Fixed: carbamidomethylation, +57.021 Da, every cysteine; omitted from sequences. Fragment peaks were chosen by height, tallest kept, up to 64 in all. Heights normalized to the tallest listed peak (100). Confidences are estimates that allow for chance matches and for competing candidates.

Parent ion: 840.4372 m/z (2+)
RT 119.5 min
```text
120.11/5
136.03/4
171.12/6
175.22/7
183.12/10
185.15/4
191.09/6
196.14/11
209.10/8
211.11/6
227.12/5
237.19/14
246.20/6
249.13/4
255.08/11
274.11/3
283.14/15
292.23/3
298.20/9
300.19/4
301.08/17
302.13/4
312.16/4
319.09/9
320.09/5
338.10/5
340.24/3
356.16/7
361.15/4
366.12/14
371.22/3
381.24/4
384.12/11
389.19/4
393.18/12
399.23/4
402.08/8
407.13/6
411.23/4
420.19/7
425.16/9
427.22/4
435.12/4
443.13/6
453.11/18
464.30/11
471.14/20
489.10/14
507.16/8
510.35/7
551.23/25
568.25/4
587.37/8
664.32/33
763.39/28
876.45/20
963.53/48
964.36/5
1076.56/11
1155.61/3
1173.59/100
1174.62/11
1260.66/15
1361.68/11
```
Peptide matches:
#1 [Acetyl]-EM[Oxidation]TSPLSLVISAFAR	0.85
Modified residues: acetylation on the N-terminus and oxidation on M2
Precursor mass error: -0.1 ppm
Explained intensity: 60%
Bonds covered: 13 of 14
Measured neutral mass: 1678.860 Da
Interpreted peaks:
```text
120.11/5 = immonium F
136.03/4 = unknown
171.12/6 = unknown
175.22/7 = y(1)
183.12/10 = unknown
185.15/4 = unknown
191.09/6 = unknown
196.14/11 = unknown
209.10/8 = unknown
211.11/6 = unknown
227.12/5 = unknown
237.19/14 = unknown
246.20/6 = y(2)
249.13/4 = unknown
255.08/11 = unknown
274.11/3 = unknown
283.14/15 = unknown
292.23/3 = unknown
298.20/9 = unknown
300.19/4 = unknown
301.08/17 = b(2)-H2O
302.13/4 = unknown
312.16/4 = unknown
319.09/9 = b(2)
320.09/5 = unknown
338.10/5 = unknown
340.24/3 = unknown
356.16/7 = unknown
361.15/4 = unknown
366.12/14 = unknown
371.22/3 = unknown
381.24/4 = unknown
384.12/11 = unknown
389.19/4 = unknown
393.18/12 = y(3)
399.23/4 = unknown
402.08/8 = b(3)-H2O
407.13/6 = unknown
411.23/4 = unknown
420.19/7 = b(3)
425.16/9 = unknown
427.22/4 = unknown
435.12/4 = unknown
443.13/6 = unknown
453.11/18 = unknown
464.30/11 = y(4)
471.14/20 = unknown
489.10/14 = b(4)-H2O
507.16/8 = b(4)
510.35/7 = unknown
551.23/25 = y(5)
568.25/4 = unknown
587.37/8 = y(11)++
664.32/33 = y(6)
763.39/28 = y(7)
876.45/20 = y(8)
963.53/48 = y(9)
964.36/5 = y(9) isotope
1076.56/11 = y(10)
1155.61/3 = y(11)-H2O
1173.59/100 = y(11)
1174.62/11 = y(11) isotope
1260.66/15 = y(12)
1361.68/11 = y(13)
```

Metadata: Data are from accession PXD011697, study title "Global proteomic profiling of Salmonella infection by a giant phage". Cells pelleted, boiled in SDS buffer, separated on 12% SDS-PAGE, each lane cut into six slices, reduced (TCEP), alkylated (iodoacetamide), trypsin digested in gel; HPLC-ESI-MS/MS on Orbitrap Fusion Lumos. Sample details: organism: Salmonella enterica serovar Typhimurium; material: cells; medium: M9CA medium with glucose. Proteins were digested with trypsin. Source instrument: Orbitrap Fusion Lumos. Fragment tolerance: 0.5 m/z.